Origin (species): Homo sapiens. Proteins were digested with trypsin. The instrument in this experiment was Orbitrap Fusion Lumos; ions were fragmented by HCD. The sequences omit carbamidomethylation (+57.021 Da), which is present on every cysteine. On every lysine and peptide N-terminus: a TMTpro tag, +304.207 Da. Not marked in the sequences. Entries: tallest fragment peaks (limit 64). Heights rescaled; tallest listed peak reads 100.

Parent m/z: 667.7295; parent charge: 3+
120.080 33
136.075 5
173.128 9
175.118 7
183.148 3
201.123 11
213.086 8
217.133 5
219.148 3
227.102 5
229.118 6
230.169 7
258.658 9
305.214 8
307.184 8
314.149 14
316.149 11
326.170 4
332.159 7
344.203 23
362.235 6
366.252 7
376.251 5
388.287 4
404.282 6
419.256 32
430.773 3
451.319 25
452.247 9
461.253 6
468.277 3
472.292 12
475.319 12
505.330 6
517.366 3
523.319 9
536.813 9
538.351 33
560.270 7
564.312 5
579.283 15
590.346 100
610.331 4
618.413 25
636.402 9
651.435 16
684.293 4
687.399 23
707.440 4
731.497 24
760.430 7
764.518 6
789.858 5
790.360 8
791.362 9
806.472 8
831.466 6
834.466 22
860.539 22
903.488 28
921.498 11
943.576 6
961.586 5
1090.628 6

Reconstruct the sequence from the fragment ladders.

With m/z 667.7295 and charge 3+, the precursor has a neutral mass of 2000.167 Da.

The y ladder begins at 19.018 (water plus a proton) and is read from the C-terminus:
y1 451.319: +432.301 = K(+304.21)
y2 538.351: +87.032 = S
y3 651.435: +113.084 = L/I
y4 764.518: +113.083 = L/I
Spacing between the final y ion and MH+: 1236.66 = unidentified residues

b ladder, starting at 1.007 for a proton, read from the N-terminus:
b1 404.282: +403.275 = V with the terminal +304.21
b2 505.330: +101.048 = T
b3 618.413: +113.083 = L/I
b4 731.497: +113.084 = L/I
b5 860.539: +129.042 = E
b6 961.586: +101.047 = T
b7 1090.628: +129.042 = E

Given the precursor mass, the b ion at 1090.628 and the y ion at 764.518 break bonds that are 147.04 apart: M(+15.99)

Peptide match VTLLETEM[Oxidation]LLSK; calc. mass 2000.172 Da. The mass differences alone cannot distinguish L from I.

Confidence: secure
Explained peaks:
mz,ion
451.319,y1
538.351,y2
651.435,y3
764.518,y4
404.282,b1
505.330,b2
618.413,b3
731.497,b4
860.539,b5
961.586,b6
1090.628,b7
943.576,b6-H2O
305.214,cleaved tag